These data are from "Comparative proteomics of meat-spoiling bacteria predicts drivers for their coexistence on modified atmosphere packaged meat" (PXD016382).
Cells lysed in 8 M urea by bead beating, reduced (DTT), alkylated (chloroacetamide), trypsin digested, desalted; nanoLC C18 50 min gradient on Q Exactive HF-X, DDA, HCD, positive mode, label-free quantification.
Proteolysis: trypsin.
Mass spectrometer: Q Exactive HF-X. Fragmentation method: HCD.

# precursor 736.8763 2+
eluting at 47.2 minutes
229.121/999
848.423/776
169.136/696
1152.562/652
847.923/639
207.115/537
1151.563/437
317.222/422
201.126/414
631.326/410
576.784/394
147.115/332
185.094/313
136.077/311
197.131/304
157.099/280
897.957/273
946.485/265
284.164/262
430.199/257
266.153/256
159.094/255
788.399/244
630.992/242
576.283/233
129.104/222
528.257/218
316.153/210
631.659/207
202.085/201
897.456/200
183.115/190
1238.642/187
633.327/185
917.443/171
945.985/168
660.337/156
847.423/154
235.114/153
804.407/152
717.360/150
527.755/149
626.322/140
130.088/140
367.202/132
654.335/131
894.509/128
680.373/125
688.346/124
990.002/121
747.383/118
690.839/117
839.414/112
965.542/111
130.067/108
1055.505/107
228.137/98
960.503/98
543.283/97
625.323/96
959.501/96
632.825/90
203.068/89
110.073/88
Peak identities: 147.115 -> y1, 680.373 -> y5, 894.509 -> y7, 965.542 -> y8, 1238.642 -> y11, 129.104 -> y1-H2O, 130.088 -> y1-NH3, 207.115 -> a2, 136.077 -> imm(Y)
Proposed sequence: AYGDTATILQEYK - highly likely
Mods: none
Monoisotopic mass: 1471.7195 Da
Intensity explained: 13%
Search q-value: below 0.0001
Measured neutral mass: 1471.738 Da